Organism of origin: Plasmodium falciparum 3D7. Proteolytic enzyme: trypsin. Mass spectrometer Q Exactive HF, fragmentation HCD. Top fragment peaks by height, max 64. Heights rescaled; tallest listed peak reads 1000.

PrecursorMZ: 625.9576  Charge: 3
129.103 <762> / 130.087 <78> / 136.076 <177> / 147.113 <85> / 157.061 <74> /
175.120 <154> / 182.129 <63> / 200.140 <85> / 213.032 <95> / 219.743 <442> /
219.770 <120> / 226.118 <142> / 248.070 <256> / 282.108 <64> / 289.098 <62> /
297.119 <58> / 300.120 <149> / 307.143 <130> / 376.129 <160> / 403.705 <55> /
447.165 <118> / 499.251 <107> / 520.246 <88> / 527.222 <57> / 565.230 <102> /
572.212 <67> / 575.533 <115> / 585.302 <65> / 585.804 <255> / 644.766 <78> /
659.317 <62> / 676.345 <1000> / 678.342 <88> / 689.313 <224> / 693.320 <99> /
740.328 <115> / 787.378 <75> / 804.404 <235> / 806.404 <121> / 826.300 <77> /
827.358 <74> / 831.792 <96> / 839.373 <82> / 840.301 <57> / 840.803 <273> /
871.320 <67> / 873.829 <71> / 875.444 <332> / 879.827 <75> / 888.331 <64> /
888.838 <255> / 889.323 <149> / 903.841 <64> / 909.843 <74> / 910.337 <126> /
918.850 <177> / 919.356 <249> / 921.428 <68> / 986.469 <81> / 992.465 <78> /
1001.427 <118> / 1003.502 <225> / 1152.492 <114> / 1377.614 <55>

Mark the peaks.
* 129.10 = y1-H2O
* 130.09 = y1-NH3
* 147.11 = y1
* 182.13 = b2-H2O
* 200.14 = b2
* 307.14 = y2
* 403.71 = y6²⁺
* 499.25 = b5
* 527.22 = b10-NH3²⁺
* 565.23 = y4
* 689.31 = y11²⁺
* 693.32 = y5
* 806.40 = y6
* 921.43 = y7
* 992.47 = y8
* 1152.49 = y9
* 1377.61 = y11

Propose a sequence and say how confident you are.
- KAPSDPQC(+57.02)ADIKEEC(+57.02)K - 99%

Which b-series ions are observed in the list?
b2 and b5.

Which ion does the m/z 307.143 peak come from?
Peak at m/z 307.143, assigned y2: the last 2 residues (CK), charge 1+.